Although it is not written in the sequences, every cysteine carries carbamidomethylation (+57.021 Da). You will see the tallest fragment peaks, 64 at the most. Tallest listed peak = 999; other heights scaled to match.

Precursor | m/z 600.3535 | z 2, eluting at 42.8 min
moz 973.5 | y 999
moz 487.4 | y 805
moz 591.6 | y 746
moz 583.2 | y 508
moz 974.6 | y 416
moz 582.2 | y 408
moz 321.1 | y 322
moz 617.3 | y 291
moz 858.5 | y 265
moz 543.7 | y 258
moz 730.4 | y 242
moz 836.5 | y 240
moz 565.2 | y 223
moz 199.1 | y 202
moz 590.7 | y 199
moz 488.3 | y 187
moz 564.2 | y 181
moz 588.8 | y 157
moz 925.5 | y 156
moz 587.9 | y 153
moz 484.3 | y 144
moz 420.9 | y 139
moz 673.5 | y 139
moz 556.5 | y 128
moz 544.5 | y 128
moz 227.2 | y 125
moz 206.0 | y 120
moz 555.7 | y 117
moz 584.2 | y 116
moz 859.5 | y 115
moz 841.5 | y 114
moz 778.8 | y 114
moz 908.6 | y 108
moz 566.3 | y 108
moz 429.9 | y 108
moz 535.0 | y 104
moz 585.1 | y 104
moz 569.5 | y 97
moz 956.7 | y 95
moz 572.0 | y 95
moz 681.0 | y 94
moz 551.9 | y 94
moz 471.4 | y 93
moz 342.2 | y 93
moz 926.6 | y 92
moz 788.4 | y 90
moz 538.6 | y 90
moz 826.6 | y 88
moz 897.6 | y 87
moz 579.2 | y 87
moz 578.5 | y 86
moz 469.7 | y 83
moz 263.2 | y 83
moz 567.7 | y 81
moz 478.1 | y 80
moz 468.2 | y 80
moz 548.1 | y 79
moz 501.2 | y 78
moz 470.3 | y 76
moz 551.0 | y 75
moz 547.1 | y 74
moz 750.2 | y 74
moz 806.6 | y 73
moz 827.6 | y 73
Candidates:
- LIDQLENVKK (99%)
Molecular formula: C53H94N14O17
Mass error: +0.3 ppm
Bonds covered: 7 of 9
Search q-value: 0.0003
From protein: Type VII secretion system accessory factor EsaA (esaA, P0C049)
Taxon: Staphylococcus aureus
Observed mass: 1198.692 Da
Order taken from the database: N7-V8
Peak identities:
moz 973.5 | y 999 | ion y8
moz 487.4 | y 805 | ion y8++
moz 591.6 | y 746 | ion parent-H2O++
moz 583.2 | y 508 | ion b5
moz 974.6 | y 416 | ion y8 13C
moz 582.2 | y 408 | ion none
moz 321.1 | y 322 | ion none
moz 617.3 | y 291 | ion y5
moz 858.5 | y 265 | ion y7
moz 543.7 | y 258 | ion y9++
moz 730.4 | y 242 | ion y6
moz 836.5 | y 240 | ion none
moz 565.2 | y 223 | ion none
moz 199.1 | y 202 | ion a2
moz 590.7 | y 199 | ion none
moz 488.3 | y 187 | ion y4
moz 564.2 | y 181 | ion none
moz 588.8 | y 157 | ion none
moz 925.5 | y 156 | ion b8
moz 587.9 | y 153 | ion none
moz 484.3 | y 144 | ion none
moz 420.9 | y 139 | ion none
moz 673.5 | y 139 | ion none
moz 556.5 | y 128 | ion none
moz 544.5 | y 128 | ion none
moz 227.2 | y 125 | ion b2
moz 206.0 | y 120 | ion none
moz 555.7 | y 117 | ion none
moz 584.2 | y 116 | ion b5 13C
moz 859.5 | y 115 | ion y7 13C
moz 841.5 | y 114 | ion none
moz 778.8 | y 114 | ion none
moz 908.6 | y 108 | ion none
moz 566.3 | y 108 | ion none
moz 429.9 | y 108 | ion y7++
moz 535.0 | y 104 | ion none
moz 585.1 | y 104 | ion none
moz 569.5 | y 97 | ion none
moz 956.7 | y 95 | ion none
moz 572.0 | y 95 | ion none
moz 681.0 | y 94 | ion none
moz 551.9 | y 94 | ion none
moz 471.4 | y 93 | ion none
moz 342.2 | y 93 | ion b3
moz 926.6 | y 92 | ion b8 13C
moz 788.4 | y 90 | ion none
moz 538.6 | y 90 | ion none
moz 826.6 | y 88 | ion none
moz 897.6 | y 87 | ion none
moz 579.2 | y 87 | ion none
moz 578.5 | y 86 | ion none
moz 469.7 | y 83 | ion none
moz 263.2 | y 83 | ion none
moz 567.7 | y 81 | ion none
moz 478.1 | y 80 | ion none
moz 468.2 | y 80 | ion none
moz 548.1 | y 79 | ion none
moz 501.2 | y 78 | ion none
moz 470.3 | y 76 | ion none
moz 551.0 | y 75 | ion none
moz 547.1 | y 74 | ion none
moz 750.2 | y 74 | ion none
moz 806.6 | y 73 | ion none
moz 827.6 | y 73 | ion none

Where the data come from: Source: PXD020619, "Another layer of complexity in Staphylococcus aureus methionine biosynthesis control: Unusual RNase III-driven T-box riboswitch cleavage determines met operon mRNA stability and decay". Sampled organism(s): Staphylococcus aureus subsp. aureus str. Newman. Sample conditions: strain: Newman; material: cells; medium: chemically defined medium without methionine; treatment: methionine addition after methionine deprivation; dose: 10 mM methionine; time: 60 min after methionine addition; method: Orbitrap Elite, label-free. For digestion, trypsin was used. Fragmentation by CID. Fragments were measured at unit resolution, so match them within 0.5 m/z.